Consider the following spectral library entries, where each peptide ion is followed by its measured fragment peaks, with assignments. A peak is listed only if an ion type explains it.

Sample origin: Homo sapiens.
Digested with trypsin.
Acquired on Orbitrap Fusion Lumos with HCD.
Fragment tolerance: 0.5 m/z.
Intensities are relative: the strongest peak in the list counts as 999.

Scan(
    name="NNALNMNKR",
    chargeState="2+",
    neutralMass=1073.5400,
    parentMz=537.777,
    data=[(157.07,70,"y1-H2O"),(175.06,218,"y1"),(201.06,90,"a2"),(212.04,243,"b2-NH3"),(229.07,781,"b2"),(282.13,66,"b3-H2O"),(283.05,174,"b3-NH3"),(300.10,744,"b3"),(388.27,128,"y6++"),(417.23,147,"y3"),(423.84,249,"y7++"),(480.70,213,"y8++"),(548.28,273,"y4"),(549.15,62,"y4 isotope"),(645.29,213,"y5-NH3"),(646.32,62,"y5-NH3 isotope"),(662.29,914,"y5"),(663.30,323,"y5 isotope"),(775.39,999,"y6"),(776.38,383,"y6 isotope"),(829.42,80,"y7-NH3"),(846.41,721,"y7"),(847.38,339,"y7 isotope"),(960.47,79,"y8")]
)
Assignment confidence: secure, 99%

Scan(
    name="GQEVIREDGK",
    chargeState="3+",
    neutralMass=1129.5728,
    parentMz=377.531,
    data=[(129.09,999,"y1-H2O"),(147.11,293,"y1"),(169.04,282,"b2-NH3"),(186.11,399,"b2"),(204.08,848,"y2"),(302.81,119,"y5++"),(359.24,198,"y6++"),(408.82,380,"y7++"),(464.21,175,"b8++ or y8-H2O++"),(473.35,152,"y8++"),(604.29,102,"y5"),(717.31,187,"y6"),(718.41,86,"y6 isotope")]
)
Assignment confidence: secure, 99%

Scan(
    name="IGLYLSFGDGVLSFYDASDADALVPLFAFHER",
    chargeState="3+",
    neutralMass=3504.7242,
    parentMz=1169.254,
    data=[(284.22,144,"b3"),(419.25,111,"a4"),(441.18,56,"y3"),(447.23,135,"b4"),(460.29,52,"y7++"),(508.75,90,"y8++"),(532.36,53,"a5"),(558.48,41,"y9++"),(560.33,43,"b5"),(588.30,54,"y4"),(659.28,85,"y5"),(806.34,95,"y6"),(999.52,41,"y8-NH3"),(1016.54,999,"y8"),(1115.56,225,"y9"),(1122.57,64,"b11"),(1228.67,113,"y10"),(1235.64,44,"b12"),(1236.63,45,"b24-H2O++"),(1299.69,106,"y11"),(1414.66,85,"y12"),(1485.72,65,"y13"),(1601.74,46,"b30++"),(1758.84,41,"y16")]
)
Assignment confidence: secure, 99%

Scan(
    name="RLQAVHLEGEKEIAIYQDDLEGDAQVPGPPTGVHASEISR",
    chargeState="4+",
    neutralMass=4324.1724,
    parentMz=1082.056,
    data=[(353.39,63,"b6++"),(567.33,136,"b10++"),(568.33,140,"b5"),(625.90,236,"y12++"),(654.61,97,"y13++"),(662.23,83,"y6"),(695.99,88,"b12++"),(702.81,447,"y14++"),(705.27,132,"b6"),(752.48,172,"b13++ or y15++"),(788.10,223,"b14++"),(799.39,90,"y7"),(844.63,379,"b15++"),(875.37,133,"b23+++"),(926.14,139,"b16++"),(941.81,97,"y27+++ or b25+++"),(947.54,75,"b8"),(1047.73,117,"b18++"),(1105.35,250,"b19++"),(1133.59,90,"b10"),(1153.56,127,"y11"),(1154.53,69,"y11 isotope"),(1161.74,65,"b20++"),(1226.32,181,"b21++"),(1250.64,109,"y12"),(1307.74,77,"y13"),(1312.30,182,"b23++"),(1319.82,145,"y25++"),(1347.97,112,"b24++"),(1404.68,999,"y14"),(1405.69,764,"y14 isotope"),(1411.86,275,"y27++ or b25++"),(1461.41,329,"b26++"),(1503.73,82,"y15 or b13")]
)
Assignment confidence: secure, 99%